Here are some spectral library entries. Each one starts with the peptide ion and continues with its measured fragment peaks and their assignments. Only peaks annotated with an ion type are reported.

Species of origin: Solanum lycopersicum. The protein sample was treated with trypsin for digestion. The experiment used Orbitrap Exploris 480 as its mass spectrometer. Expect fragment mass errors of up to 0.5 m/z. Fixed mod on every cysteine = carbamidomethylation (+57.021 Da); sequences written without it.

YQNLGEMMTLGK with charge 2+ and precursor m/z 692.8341
1204.5   128 = y11-NH3
1094.5   286 = y10 iso1
1093.5   634 = y10
1076.5   145 = y10-NH3
979.5   364 = y9
867.4   283 = y8 iso1
866.4   999 = y8
809.4   171 = y7
680.3   299 = y6
549.3   324 = y5
532.3   176 = y5-NH3
419.1   128 = y4 iso1
418.2   437 = y4
406.2   448 = b3
317.2   295 = y3
292.1   845 = b2
275.1   366 = b2-NH3
204.1   390 = y2
186.1   131 = y2-H2O
147.1   262 = y1
129.1   199 = y1-H2O
P(correct): 0.99

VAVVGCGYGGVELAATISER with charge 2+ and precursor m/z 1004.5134
1640.8   226 = y16 iso1
1639.6   238 = y16
1582.6   117 = y15
1423.8   159 = y14 iso1
1422.8   344 = y14
1366.7   97 = y13 iso1
1365.7   235 = y13
1203.6   344 = y12 iso1
1202.7   999 = y12
1146.6   177 = y11 iso1
1145.5   330 = y11
1088.6   187 = y10
989.6   490 = y9
860.4   367 = y8
747.4   213 = y7
676.2   310 = y6
625.5   87 = b7-H2O
504.2   92 = y4
426.3   118 = b5
391.2   161 = y3
270.1   449 = b3
175.1   108 = y1
171.1   358 = b2
P(correct): 0.99

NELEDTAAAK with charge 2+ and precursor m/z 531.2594
819.4   254 = y8 iso1
818.4   999 = y8
706.3   230 = y7 iso1
705.3   979 = y7
687.3   252 = y7-H2O
577.3   158 = y6 iso1
576.3   521 = y6
486.2   161 = b4
461.3   291 = y5
360.2   154 = y4
357.2   265 = b3
339.1   153 = b3-H2O
289.2   258 = y3
244.1   644 = b2
226.1   393 = b2-H2O
218.2   262 = y2
216.1   616 = a2
201.1   628 = y2-NH3
147.1   190 = y1
129.1   225 = y1-H2O
P(correct): 0.99

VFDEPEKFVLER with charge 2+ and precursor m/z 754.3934
1262.6   213 = y10 iso1
1261.6   505 = y10
1244.7   51 = y10-NH3
1147.5   64 = y9 iso1
1146.6   143 = y9
1128.6   60 = y9-H2O
1018.6   381 = y8 iso1
1017.6   999 = y8
999.6   46 = y8-H2O
921.4   49 = y7 iso1
920.5   146 = y7
792.5   72 = y6 iso1
791.4   266 = y6
745.5   92 = p-H2O²⁺
705.0   264 = y11²⁺
664.4   70 = y5 iso1
663.4   265 = y5
631.4   98 = y10²⁺
573.9   82 = y9²⁺
564.9   349 = y9-H2O²⁺
516.3   169 = y4
509.3   300 = y8²⁺
491.2   57 = b4
463.3   56 = a4
417.3   112 = y3
363.3   46 = b3 iso1
362.2   230 = b3
304.2   65 = y2
286.2   55 = y2-H2O
247.1   156 = b2
219.2   305 = a2
175.1   187 = y1
120.2   98 = imm(F)
P(correct): 0.99